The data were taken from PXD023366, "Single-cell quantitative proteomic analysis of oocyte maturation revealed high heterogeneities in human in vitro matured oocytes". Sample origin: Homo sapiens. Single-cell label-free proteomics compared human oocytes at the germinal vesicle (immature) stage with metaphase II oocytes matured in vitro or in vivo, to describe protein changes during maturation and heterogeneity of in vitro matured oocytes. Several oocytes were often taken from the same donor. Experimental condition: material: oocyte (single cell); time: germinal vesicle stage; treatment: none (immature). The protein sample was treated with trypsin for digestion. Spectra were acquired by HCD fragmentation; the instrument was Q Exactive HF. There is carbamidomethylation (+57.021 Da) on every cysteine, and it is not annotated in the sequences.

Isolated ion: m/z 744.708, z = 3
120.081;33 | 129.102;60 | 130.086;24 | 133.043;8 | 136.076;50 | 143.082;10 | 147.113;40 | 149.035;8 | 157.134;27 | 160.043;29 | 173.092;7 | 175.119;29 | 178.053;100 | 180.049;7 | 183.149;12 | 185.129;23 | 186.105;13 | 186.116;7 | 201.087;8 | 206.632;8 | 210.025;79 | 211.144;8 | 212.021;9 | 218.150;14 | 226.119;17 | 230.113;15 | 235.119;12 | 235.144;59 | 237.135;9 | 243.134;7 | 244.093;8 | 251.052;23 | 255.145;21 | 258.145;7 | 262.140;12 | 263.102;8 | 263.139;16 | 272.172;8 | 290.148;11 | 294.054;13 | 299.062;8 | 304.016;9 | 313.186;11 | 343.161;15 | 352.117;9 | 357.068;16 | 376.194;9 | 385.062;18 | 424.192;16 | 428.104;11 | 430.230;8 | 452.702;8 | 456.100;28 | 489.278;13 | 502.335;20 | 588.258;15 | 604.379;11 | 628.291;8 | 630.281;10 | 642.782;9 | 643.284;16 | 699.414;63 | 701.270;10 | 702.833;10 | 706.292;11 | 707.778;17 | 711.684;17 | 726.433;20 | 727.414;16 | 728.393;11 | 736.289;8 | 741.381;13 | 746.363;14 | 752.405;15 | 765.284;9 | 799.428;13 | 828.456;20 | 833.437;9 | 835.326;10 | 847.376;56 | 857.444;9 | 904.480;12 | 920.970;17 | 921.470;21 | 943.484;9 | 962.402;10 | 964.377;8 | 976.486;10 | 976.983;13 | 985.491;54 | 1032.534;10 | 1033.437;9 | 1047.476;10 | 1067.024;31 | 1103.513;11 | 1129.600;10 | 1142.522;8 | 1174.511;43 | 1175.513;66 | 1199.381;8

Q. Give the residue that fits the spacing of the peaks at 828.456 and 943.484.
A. That is a gap of 115.028, so it matches aspartate (D) (residue mass 115.027).

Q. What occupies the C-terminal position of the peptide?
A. R, that is, arginine.

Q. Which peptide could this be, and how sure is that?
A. VYEQDRPLKCDEPILSNR (confidence 0.99)

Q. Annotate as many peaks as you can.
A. 699.414 (y6), 235.144 (a2), 985.491 (y16²⁺), 136.076 (immonium Y), 1067.024 (y17²⁺), 175.119 (y1), 921.470 (y15²⁺ 13C), 828.456 (y7), 920.970 (y15²⁺), 711.684 (y17³⁺), 263.139 (b2), 799.428 (y13²⁺), 976.983 (y16-NH3²⁺), 489.278 (y4), 1103.513 (y9), 976.486 (y16-H2O²⁺), 702.833 (b11²⁺), 1129.600 (b9), 376.194 (y3), 943.484 (y8), 133.043 (immonium C(cam))